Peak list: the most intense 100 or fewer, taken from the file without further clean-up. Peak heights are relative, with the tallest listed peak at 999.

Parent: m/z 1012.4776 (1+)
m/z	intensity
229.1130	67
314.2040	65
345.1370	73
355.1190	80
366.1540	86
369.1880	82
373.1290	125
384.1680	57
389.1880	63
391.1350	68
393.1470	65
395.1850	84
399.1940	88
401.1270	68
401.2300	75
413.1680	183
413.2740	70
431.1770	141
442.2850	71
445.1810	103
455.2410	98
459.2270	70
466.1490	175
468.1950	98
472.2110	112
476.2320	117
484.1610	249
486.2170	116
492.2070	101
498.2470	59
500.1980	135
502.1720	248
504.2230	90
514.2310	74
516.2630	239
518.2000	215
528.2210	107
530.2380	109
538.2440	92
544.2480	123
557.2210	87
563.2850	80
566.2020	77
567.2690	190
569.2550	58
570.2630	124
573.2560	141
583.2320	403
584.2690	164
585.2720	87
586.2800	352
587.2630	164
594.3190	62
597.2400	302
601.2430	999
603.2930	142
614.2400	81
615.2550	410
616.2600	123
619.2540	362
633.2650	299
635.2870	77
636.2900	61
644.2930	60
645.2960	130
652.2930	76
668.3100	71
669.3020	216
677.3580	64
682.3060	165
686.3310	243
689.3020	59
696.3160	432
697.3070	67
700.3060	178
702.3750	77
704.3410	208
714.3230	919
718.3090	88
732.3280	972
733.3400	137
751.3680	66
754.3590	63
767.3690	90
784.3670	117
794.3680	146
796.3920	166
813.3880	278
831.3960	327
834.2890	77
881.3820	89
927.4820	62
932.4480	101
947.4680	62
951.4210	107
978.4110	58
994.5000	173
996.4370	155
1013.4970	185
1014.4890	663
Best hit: VESDSTIVY
Confidence: 0.99
Alternative assignments: -
Modified residues: none | Theoretical neutral mass: 1011.4761 Da | Matched intensity: 33% | Bond coverage: 7 of 8 | Stretches of unproven order: V1-E2
What each peak is:
* 229.1130 = b2
* 314.2040 = internal-TIV
* 391.1350 = internal-SDST
* 401.2300 = internal-STIV
* 413.1680 = b4-H2O
* 431.1770 = b4
* 500.1980 = b5-H2O
* 518.2000 = b5
* 601.2430 = b6-H2O
* 619.2540 = b6
* 697.3070 = y6
* 704.3410 = a7
* 714.3230 = b7-H2O
* 732.3280 = b7
* 733.3400 = b7 13C
* 784.3670 = y7
* 813.3880 = b8-H2O
* 831.3960 = b8

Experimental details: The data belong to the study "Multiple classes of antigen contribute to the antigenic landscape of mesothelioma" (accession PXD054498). The specimen is from Homo sapiens. The peptides under study were measured in the absence of a protease digestion step. Instrument for these spectra: Bruker Daltonics timsTOF series.